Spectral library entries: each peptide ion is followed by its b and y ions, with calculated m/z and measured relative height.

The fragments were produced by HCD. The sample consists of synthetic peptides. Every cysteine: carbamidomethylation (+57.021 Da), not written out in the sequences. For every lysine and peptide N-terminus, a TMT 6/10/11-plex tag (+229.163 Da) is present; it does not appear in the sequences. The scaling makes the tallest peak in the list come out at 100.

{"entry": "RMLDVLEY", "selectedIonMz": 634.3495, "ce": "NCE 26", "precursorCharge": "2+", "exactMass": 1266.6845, "mz": [182.081, 311.124, 373.215, 422.749, 424.208, 479.291, 523.276, 543.813, 630.396, 745.423, 844.491, 957.575, 1086.618], "i": [8.0, 3.0, 38.0, 12.0, 2.0, 23.0, 2.0, 100.0, 2.0, 9.0, 9.0, 18.0, 11.0], "label": ["y1", "y2", "b4^2", "b5^2", "y3", "b6^2", "y4", "b7^2", "b3", "b4", "b5", "b6", "b7"]}

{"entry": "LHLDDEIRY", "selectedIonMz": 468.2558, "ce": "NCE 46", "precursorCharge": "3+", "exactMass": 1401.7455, "mz": [182.081, 240.660, 338.182, 343.254, 348.172, 354.716, 412.229, 451.266, 480.313, 580.309, 695.336, 810.363, 823.451, 923.447], "i": [1.0, 6.0, 7.0, 100.0, 1.0, 4.0, 4.0, 16.0, 40.0, 10.0, 8.0, 8.0, 2.0, 2.0], "label": ["y1", "b2^2", "y2", "b1", "y5^2", "b4^2", "b5^2", "y3", "b2", "y4", "y5", "y6", "b5", "y7"]}

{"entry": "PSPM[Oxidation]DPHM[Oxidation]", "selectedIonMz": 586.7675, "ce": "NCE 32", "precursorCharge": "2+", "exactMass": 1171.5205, "mz": [166.053, 303.112, 400.165, 414.255, 504.245, 658.343, 773.370, 870.423, 1007.482], "i": [10.2, 13.6, 77.3, 6.8, 12.5, 2.3, 100.0, 3.4, 2.3], "label": ["y1", "y2", "y3", "b2", "b7^2", "b4", "b5", "b6", "b7"]}

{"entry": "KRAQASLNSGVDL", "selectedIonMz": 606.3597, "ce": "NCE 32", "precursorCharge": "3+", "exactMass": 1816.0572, "mz": [132.102, 247.129, 507.335, 550.851, 607.393, 664.414, 707.930, 736.441, 785.975, 843.489], "i": [16.0, 48.0, 1.3, 5.3, 10.7, 26.7, 13.3, 100.0, 22.7, 21.3], "label": ["y1", "y2", "b5^2", "b6^2", "b7^2", "b8^2", "b9^2", "b10^2", "b11^2", "b12^2"]}

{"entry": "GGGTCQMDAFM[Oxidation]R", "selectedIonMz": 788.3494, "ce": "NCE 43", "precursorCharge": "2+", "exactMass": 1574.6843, "mz": [175.119, 287.192, 344.213, 401.235, 502.282, 540.260, 662.313, 790.372, 921.412, 1036.439, 1107.476, 1254.544], "i": [100.0, 30.2, 20.6, 25.4, 57.1, 4.8, 42.8, 49.2, 9.5, 58.7, 14.3, 1.6], "label": ["y1", "b1", "b2", "b3", "b4", "y4", "b5", "b6", "b7", "b8", "b9", "b10"]}

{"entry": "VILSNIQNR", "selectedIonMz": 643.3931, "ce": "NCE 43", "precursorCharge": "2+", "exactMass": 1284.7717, "mz": [175.119, 289.162, 329.239, 417.220, 442.323, 530.305, 555.407, 642.439, 644.347, 731.379, 756.482, 844.464, 869.566, 957.548, 997.624], "i": [65.0, 12.0, 100.0, 12.0, 65.0, 9.0, 39.0, 34.0, 7.0, 21.0, 61.0, 27.0, 11.0, 35.0, 2.0], "label": ["y1", "y2", "b1", "y3", "b2", "y4", "b3", "b4", "y5", "y6", "b5", "y7", "b6", "y8", "b7"]}

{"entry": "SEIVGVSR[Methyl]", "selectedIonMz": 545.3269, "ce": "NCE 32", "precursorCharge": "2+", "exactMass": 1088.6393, "mz": [189.135, 276.167, 317.202, 375.235, 432.257, 446.245, 531.325, 559.329, 644.409, 658.397, 715.419, 773.452, 814.487, 901.519], "i": [100.0, 6.0, 24.0, 4.0, 24.0, 64.0, 39.0, 53.0, 37.0, 50.0, 75.0, 23.0, 67.0, 45.0], "label": ["y1", "y2", "b1", "y3", "y4", "b2", "y5", "b3", "y6", "b4", "b5", "y7", "b6", "b7"]}

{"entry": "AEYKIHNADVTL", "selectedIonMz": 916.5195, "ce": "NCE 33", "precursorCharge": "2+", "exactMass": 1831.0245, "mz": [233.150, 301.207, 430.250, 593.313, 600.861, 657.882, 693.401, 750.914, 769.384, 800.448, 850.972, 950.571, 1063.655, 1200.714, 1531.832], "i": [1.0, 2.0, 4.0, 1.0, 16.0, 21.0, 12.0, 100.0, 4.0, 43.0, 18.0, 6.0, 4.0, 2.0, 1.0], "label": ["y2", "b1", "b2", "b3", "b6^2", "b7^2", "b8^2", "b9^2", "y7", "b10^2", "b11^2", "b4", "b5", "b6", "y11"]}